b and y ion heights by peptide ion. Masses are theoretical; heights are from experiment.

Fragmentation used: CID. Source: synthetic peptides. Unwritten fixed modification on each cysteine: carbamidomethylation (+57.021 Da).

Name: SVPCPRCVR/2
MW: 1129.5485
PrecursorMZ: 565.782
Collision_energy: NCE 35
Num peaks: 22
175.1190 6 y1
187.1077 1 b2
274.1874 1 y2
284.1605 1 b3
295.6632 1 y4++
344.1896 6 y5++
349.1761 1 b6++
424.2049 1 y6++
429.1915 1 b7++
434.2180 3 y3
444.1911 1 b4
472.7313 100 y7++
478.7257 1 b8++
522.2655 4 y8++
541.2439 1 b5
590.3192 1 y4
687.3719 3 y5
697.3450 2 b6
847.4025 1 y6
857.3757 2 b7
944.4553 7 y7
956.4441 11 b8

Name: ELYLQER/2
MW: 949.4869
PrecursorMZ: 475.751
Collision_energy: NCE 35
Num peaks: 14
175.1190 9 y1
243.1339 7 b2
273.1557 1 y4++
304.1616 62 y2
354.6874 46 y5++
406.1973 4 b3
411.2294 1 y6++
432.2201 100 y3
519.2813 2 b4
545.3042 47 y4
647.3399 1 b5
708.3675 28 y5
776.3825 1 b6
821.4516 1 y6

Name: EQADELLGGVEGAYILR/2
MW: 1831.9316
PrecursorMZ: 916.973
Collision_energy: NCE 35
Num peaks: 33
258.1085 1 b2
288.2030 3 y2
329.1456 1 b3
401.2871 9 y3
444.1725 1 b4
489.2744 1 y9++
564.3504 18 y4
573.2151 2 b5
574.3271 1 y11++
635.3875 6 y5
686.2991 9 b6
692.4090 33 y6
695.3904 1 y13++
752.9039 1 y14++
788.4225 1 y15++
799.3832 23 b7
821.4516 41 y7
856.4047 11 b8
920.5200 1 y8
977.5414 32 y9
1012.4946 15 b10
1034.5629 100 y10
1141.5371 12 b11
1147.6470 34 y11
1198.5586 2 b12
1260.7311 10 y12
1269.5957 9 b13
1389.7737 3 y13
1432.6591 5 b14
1504.8005 3 y14
1545.7432 6 b15
1575.8376 3 y15
1658.8271 4 b16